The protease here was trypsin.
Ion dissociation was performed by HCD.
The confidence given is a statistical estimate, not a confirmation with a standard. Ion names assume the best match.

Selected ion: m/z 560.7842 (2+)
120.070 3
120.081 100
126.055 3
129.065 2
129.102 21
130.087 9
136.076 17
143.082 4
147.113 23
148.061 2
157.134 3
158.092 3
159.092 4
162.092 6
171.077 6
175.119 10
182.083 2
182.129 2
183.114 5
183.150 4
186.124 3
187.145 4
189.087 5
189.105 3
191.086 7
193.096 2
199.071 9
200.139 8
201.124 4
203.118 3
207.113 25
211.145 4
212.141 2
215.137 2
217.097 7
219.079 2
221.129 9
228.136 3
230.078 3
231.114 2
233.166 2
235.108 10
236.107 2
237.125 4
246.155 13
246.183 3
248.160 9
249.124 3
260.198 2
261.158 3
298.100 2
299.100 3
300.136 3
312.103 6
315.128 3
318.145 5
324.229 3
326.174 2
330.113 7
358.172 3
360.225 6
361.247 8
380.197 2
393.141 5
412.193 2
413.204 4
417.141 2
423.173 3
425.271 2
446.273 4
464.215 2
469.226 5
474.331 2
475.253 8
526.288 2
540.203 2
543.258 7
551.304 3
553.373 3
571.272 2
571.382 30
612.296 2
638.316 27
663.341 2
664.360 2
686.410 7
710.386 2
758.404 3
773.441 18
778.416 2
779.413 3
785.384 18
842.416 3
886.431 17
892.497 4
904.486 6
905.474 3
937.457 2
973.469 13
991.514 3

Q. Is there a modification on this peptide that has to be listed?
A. No.

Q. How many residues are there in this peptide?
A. The peptide has 10 residues.

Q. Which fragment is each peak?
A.
y1	147.113
y2	248.160
y3	361.247
y4	474.331
y5	571.382
y6	686.410
y7	773.441
y8	904.486
y9	991.514
y1-H2O	129.102
y1-NH3	130.087
y5-H2O	553.373
b2-H2O	199.071
b3-H2O	330.113
b4-H2O	417.141
a2	189.087
int. PLL	324.229
int. DPL	326.174
int. SDPL	413.204

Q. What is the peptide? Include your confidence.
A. ESMSDPLLTK (99%)
Likely also present: FSTFYDNVK (2+, m/z 560.77): b2 235.108, y2 246.183, y3 360.225, y4 475.253, y5 638.316, y6 785.384, y7 886.431, y8 973.469